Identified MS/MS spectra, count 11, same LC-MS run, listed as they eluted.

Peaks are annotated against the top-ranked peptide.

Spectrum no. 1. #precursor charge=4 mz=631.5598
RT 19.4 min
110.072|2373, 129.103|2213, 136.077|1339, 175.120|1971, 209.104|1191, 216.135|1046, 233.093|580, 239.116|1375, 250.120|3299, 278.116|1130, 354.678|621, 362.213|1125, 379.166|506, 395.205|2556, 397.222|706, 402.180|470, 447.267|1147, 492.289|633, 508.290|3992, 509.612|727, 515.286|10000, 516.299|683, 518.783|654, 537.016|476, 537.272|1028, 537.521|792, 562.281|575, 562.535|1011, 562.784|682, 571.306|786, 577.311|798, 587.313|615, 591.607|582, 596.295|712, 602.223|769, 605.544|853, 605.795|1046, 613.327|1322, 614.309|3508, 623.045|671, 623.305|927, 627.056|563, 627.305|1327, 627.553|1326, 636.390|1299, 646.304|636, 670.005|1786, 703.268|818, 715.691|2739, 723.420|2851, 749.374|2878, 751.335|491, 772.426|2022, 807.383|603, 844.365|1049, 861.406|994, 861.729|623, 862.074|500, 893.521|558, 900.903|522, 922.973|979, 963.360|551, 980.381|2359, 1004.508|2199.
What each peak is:
y1	175.12
y3	395.21
y4	508.29
y5	636.39
y6	723.42
y6++	362.21
y8	893.52
y8++	447.27
y13++	772.43
y13+++	515.29
y15+++	577.31
y16++	922.97
y17++	1004.51
y17+++	670.01
y18+++	715.69
y19+++	749.37
y19++++	562.28
b2	278.12
b3	379.17
b8	980.38
b12++	751.34
b14++	844.37
b15++	900.90
b8-NH3	963.36
a2	250.12
parent-H2O++++	627.06
parent-NH3++++	627.31
int(SK)	216.14
int(TH)	239.12
int(YTH)	402.18
imm(H)	110.07
imm(Y)	136.08
y19++++ iso1	562.54
y19++++ iso2	562.78
parent-NH3++++ iso1	627.55
Peptide candidates:
1) NYTHYDADIRDHEGISKIYGR	near certain
Mods: none | Molecular formula: C110H163N33O36 | Neutral mass: 2522.210 Da

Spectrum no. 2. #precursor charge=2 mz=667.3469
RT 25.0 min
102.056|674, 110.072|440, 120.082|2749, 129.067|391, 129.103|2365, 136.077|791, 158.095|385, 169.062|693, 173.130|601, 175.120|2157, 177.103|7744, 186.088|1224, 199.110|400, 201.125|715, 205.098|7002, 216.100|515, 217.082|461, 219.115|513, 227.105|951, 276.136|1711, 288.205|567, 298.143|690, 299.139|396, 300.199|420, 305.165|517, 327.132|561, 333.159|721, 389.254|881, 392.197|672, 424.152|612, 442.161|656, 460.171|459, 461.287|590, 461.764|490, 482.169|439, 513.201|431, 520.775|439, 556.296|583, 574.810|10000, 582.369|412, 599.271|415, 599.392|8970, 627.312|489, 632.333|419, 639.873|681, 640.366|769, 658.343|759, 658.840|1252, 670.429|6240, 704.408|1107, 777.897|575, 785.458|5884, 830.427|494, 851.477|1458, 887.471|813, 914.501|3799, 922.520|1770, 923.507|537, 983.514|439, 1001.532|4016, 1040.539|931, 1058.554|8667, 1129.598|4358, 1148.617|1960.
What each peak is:
y1	175.12
y2	288.21
y3	389.25
y5	599.39
y6	670.43
y7	785.46
y8	914.50
y9	1001.53
y10	1058.55
y11	1129.60
b2	205.10
b3	276.14
b4	333.16
y1-NH3	158.10
y5-NH3	582.37
y9-H2O	983.51
y10-H2O	1040.54
y10-H2O++	520.78
y11-H2O++	556.30
a2	177.10
a4	305.17
parent-H2O++	658.34
int(AG)	129.07
int(AGS)	216.10
int(SE)	217.08
int(FA)	219.12
imm(E)	102.06
imm(F)	120.08
Peptide candidates:
1) GFAGSEDAPLTIR	near certain
Mods: none | Molecular formula: C58H92N16O20 | Neutral mass: 1332.679 Da

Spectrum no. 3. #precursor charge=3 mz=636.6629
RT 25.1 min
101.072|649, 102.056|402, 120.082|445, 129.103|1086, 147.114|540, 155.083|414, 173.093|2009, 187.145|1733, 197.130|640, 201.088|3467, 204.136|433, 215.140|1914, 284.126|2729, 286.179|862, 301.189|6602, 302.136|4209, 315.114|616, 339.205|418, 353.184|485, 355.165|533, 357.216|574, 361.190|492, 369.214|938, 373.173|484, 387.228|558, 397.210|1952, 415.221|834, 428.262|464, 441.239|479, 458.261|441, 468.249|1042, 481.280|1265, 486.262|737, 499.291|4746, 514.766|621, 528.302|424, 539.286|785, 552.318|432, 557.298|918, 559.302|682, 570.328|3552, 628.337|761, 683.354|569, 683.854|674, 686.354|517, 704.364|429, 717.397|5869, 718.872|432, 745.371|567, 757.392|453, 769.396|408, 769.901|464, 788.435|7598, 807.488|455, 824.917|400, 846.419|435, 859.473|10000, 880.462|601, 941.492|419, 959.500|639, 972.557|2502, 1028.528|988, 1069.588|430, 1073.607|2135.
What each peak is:
y1	147.11
y8	880.46
y12++	683.35
y13++	718.87
y14++	769.40
y1-H2O	129.10
y4-NH3	481.28
y15-NH3++	824.92
b3-H2O	353.18
a1	102.06
a2	215.14
imm(Q)	101.07
y12++ iso1	683.85
y14++ iso1	769.90
Peptide candidates:
1) ELQTAGWEIASHSLTHK	very likely
Mods: none | Molecular formula: C84H130N24O27 | Neutral mass: 1906.967 Da
Looks chimeric with: AETLAAFAPTPGK (2+), giving b2 201.09, y2 204.14, y3 301.19, b3 302.14, b4 415.22, b5 486.26, y5 499.29, b6 557.30, y6 570.33, b7 704.36, y7 717.40, y8 788.44, y9 859.47, y10 972.56, y11 1073.61

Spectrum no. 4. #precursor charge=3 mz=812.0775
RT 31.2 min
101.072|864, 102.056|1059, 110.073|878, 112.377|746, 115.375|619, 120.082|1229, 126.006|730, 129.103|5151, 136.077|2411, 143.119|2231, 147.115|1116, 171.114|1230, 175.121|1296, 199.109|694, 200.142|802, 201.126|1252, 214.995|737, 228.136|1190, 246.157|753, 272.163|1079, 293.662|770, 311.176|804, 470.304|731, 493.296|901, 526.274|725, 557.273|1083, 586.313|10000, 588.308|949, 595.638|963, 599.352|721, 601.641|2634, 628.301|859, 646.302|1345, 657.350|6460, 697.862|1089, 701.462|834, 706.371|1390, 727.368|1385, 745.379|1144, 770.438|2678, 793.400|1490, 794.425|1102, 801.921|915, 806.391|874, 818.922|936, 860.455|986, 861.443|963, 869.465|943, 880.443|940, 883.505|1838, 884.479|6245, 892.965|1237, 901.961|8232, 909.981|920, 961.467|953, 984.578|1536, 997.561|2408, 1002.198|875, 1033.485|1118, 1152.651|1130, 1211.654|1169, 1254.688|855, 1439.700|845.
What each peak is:
y1	175.12
y2	246.16
y5	586.31
y5++	293.66
y6	657.35
y7	770.44
y8	884.48
y9	997.56
y11	1254.69
y14++	801.92
b2	171.11
b3	272.16
b7	646.30
b8	745.38
y14-NH3++	793.40
b4-H2O	311.18
b7-H2O	628.30
b8-H2O	727.37
a2	143.12
parent-NH3+++	806.39
int(IN-CO)	200.14
int(VT)	201.13
int(IN)	228.14
imm(Q)	101.07
imm(E)	102.06
imm(Y)	136.08
Peptide candidates:
1) AVTGSETVSYQGQEINLAPGWAR	near certain
Mods: none | Molecular formula: C106H164N30O36 | Neutral mass: 2433.211 Da

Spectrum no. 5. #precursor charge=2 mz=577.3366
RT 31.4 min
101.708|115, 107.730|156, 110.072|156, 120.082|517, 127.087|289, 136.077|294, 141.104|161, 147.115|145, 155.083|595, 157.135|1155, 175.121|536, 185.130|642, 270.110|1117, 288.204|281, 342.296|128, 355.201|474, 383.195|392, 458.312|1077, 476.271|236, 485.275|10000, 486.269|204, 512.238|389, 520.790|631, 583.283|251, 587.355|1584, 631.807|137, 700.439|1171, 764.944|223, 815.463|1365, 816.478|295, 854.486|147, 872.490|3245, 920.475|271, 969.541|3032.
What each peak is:
y1	175.12
y2	288.20
y4	458.31
y5	587.36
y6	700.44
y7	815.46
y8	872.49
y9	969.54
y9++	485.28
y10++	520.79
b2	185.13
y8-H2O	854.49
y9-H2O++	476.27
a2	157.14
int(PG-CO)	127.09
int(PG)	155.08
int(PGD)	270.11
int(PGDL)	383.20
int(PGDLE)	512.24
Peptide candidates:
1) IAPGDLEAVLR	near certain
Mods: none | Molecular formula: C51H88N14O16 | Neutral mass: 1152.659 Da

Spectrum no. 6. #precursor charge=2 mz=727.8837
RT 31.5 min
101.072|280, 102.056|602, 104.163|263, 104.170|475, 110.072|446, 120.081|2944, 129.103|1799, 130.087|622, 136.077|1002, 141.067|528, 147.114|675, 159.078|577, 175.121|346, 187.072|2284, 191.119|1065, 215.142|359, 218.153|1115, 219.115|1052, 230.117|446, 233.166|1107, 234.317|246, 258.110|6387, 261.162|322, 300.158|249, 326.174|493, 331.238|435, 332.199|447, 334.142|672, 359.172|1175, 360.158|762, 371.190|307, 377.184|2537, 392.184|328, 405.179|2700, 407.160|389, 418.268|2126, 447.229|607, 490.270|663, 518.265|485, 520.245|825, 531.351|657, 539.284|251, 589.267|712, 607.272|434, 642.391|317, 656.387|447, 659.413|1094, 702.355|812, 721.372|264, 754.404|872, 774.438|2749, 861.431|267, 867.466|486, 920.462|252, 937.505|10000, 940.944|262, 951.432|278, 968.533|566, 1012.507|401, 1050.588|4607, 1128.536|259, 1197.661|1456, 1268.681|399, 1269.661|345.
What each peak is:
y1	147.11
y2	218.15
y3	331.24
y4	418.27
y5	531.35
y6	659.41
y7	774.44
y8	937.51
y9	1050.59
y10	1197.66
y11	1268.68
b2	187.07
b3	258.11
b4	405.18
b5	518.27
y1-H2O	129.10
y1-NH3	130.09
y6-NH3	642.39
a2	159.08
a3	230.12
a4	377.18
a5	490.27
int(AF-CO)	191.12
int(AF)	219.12
int(FI-CO)	233.17
int(FI)	261.16
int(AFI)	332.20
int(DAF)	334.14
int(IYD)	392.18
int(YDQ)	407.16
int(DAFI)	447.23
int(IYDQ)	520.25
imm(Q)	101.07
imm(F)	120.08
imm(Y)	136.08
Peptide candidates:
1) ADAFIYDQISIAK	near certain
Mods: none | Molecular formula: C67H103N15O21 | Neutral mass: 1453.753 Da

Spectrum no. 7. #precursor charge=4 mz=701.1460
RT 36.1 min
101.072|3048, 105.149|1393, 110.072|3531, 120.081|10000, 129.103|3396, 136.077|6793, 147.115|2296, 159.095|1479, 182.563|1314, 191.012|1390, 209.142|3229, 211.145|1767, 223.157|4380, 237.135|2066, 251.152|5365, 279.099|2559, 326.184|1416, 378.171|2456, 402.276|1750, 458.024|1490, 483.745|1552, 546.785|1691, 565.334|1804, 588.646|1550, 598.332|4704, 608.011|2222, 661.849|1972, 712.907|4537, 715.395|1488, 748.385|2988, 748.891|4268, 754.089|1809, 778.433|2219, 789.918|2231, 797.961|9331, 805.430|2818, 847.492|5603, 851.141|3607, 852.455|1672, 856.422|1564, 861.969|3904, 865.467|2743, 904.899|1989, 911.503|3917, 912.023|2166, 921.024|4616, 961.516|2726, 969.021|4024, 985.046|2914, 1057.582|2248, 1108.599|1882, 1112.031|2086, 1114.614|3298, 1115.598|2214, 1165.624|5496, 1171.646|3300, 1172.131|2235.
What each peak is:
y13++	712.91
y15++	797.96
y16++	847.49
y16+++	565.33
y17++	921.02
y19++	985.05
y22++	1114.61
y25+++	851.14
b2	251.15
b10	961.52
b11	1108.60
y17-H2O++	912.02
a2	223.16
imm(H)	110.07
imm(F)	120.08
Peptide candidates:
1) HLPIIDGSGAFVGLVTHRDLLAASVSR	very likely
Mods: none | Molecular formula: C125H205N37O36 | Neutral mass: 2800.555 Da

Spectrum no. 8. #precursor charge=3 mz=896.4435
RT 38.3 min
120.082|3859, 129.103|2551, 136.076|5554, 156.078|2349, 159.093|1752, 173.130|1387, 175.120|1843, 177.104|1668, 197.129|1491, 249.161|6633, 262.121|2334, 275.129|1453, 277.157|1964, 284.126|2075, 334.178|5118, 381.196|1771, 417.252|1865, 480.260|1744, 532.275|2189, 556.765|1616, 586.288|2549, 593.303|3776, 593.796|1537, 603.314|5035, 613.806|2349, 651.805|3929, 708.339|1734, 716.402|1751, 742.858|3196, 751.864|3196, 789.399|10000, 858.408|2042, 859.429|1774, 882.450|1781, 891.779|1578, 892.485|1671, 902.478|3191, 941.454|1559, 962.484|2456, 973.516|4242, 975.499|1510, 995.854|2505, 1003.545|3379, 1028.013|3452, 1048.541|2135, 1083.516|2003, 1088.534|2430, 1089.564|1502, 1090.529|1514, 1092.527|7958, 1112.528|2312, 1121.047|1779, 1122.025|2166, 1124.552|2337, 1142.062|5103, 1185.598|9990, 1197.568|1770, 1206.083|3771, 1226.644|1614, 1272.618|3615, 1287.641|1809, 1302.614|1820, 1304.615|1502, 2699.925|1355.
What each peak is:
y1	175.12
y3	417.25
y4	532.28
y5	603.31
y6	789.40
y7	902.48
y8	973.52
y9	1088.53
y10	1185.60
y10++	593.30
y11	1272.62
y21++	1206.08
b2	277.16
b3	334.18
b10++	586.29
b11	1302.61
b11++	651.81
b12++	708.34
b13++	751.86
y19-NH3++	1112.53
y21-NH3++	1197.57
b13-H2O++	742.86
a2	249.16
int(HH)	275.13
int(PDA)	284.13
imm(Y)	136.08
imm(W)	159.09
Peptide candidates:
1) IYGIYEHHTGMLSPDALWADLER	near certain
Mods: none | Molecular formula: C122H179N31O36S | Neutral mass: 2686.309 Da

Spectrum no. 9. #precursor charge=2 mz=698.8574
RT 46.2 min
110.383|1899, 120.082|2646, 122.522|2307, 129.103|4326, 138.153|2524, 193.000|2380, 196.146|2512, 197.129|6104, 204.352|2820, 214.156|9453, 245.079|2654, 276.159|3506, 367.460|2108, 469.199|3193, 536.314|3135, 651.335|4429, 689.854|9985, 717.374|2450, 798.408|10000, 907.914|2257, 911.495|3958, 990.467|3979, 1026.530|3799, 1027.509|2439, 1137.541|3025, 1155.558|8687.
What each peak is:
y2	276.16
y4	536.31
y5	651.34
y6	798.41
y7	911.50
y8	1026.53
y9	1155.56
y1-H2O	129.10
y9-H2O	1137.54
b4-NH3	469.20
b8-H2O	990.47
a2	214.16
parent-H2O++	689.85
int(ED)	245.08
imm(F)	120.08
Peptide candidates:
1) QIEDLFDFLEK	near certain
Mods: none | Molecular formula: C65H97N13O21 | Neutral mass: 1395.700 Da

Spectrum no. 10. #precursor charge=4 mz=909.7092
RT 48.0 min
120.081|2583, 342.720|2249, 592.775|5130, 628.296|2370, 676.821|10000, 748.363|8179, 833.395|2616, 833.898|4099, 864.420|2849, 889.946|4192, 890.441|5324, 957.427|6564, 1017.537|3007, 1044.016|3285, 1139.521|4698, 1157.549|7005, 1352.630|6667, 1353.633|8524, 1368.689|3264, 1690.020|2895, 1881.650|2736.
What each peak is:
y6	748.36
y10++	592.78
y11++	628.30
y12	1352.63
y12++	676.82
y15++	833.40
y16++	889.95
b9	957.43
b11	1157.55
b11-H2O	1139.52
b16-NH3++	864.42
imm(F)	120.08
y15++ iso1	833.90
y16++ iso1	890.44
y12 iso1	1353.63
Peptide candidates:
1) RELEGEGADLSPLFETILAEIPAPSHDPSEPYR	very likely
Mods: none | Molecular formula: C161H247N41O55 | Neutral mass: 3634.808 Da

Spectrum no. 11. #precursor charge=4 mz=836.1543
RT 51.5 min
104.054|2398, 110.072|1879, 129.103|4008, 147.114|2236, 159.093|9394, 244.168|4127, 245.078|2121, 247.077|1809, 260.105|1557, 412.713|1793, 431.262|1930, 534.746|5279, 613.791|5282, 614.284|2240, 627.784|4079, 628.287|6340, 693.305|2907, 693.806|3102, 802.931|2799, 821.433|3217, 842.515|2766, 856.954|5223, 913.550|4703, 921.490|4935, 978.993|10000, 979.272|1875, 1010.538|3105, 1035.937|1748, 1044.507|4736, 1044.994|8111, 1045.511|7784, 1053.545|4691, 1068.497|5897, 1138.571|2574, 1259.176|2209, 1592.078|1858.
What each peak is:
y1	147.11
y4	431.26
y8	842.52
y9	913.55
y15++	821.43
y16++	856.95
y17++	921.49
y18++	978.99
y19++	1044.51
b7++	412.71
b9	1068.50
b9++	534.75
b10++	627.78
b11++	693.31
y1-H2O	129.10
int(DE)	245.08
int(MD)	247.08
imm(M)	104.05
imm(H)	110.07
imm(W)	159.09
b11++ iso1	693.81
Peptide candidates:
1) KMHQLADEDWMDEAEDFSHLAGQLLNAVK	very likely
Mods: none | Molecular formula: C145H221N39O48S2 | Neutral mass: 3340.588 Da

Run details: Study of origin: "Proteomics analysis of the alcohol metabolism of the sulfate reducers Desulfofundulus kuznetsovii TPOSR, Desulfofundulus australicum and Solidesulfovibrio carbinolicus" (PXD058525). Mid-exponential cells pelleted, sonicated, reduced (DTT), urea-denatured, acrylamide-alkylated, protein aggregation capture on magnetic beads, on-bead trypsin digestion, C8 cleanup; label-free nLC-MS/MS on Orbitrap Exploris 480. Experimental condition: material: cells; genotype: wild type; treatment: electron donor: ethanol; dose: 20 mM; medium: sulfate basal medium with cobalt and vitamin B12; time: mid-exponential phase. Enzyme used for proteolysis: trypsin. The instrument in this experiment was Orbitrap Exploris 480; ions were fragmented by HCD.